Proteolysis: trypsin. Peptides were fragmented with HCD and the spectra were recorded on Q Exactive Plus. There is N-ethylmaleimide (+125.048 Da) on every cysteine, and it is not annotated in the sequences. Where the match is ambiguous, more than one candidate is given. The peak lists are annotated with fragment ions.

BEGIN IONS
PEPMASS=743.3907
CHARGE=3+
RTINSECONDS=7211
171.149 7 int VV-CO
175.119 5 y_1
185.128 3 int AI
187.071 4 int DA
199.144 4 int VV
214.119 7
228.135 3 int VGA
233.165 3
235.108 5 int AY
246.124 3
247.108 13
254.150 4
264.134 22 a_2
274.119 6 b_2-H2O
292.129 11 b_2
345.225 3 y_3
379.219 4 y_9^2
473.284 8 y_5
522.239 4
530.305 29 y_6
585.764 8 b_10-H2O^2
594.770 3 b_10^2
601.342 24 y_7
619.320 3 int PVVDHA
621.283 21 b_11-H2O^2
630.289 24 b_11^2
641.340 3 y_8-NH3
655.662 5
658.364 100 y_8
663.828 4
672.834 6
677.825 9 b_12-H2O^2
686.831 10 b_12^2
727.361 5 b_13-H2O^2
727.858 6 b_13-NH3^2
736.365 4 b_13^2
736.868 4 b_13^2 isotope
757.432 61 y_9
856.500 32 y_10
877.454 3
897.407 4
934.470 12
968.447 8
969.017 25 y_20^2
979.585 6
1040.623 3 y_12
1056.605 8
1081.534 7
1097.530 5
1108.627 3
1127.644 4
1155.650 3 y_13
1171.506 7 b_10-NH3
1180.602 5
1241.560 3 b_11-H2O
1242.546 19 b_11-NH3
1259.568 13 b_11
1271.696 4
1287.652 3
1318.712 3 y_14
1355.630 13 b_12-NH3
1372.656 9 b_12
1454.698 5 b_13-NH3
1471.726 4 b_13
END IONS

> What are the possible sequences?
QYPVVDHAYDAIVVGAGGAGLR, 99%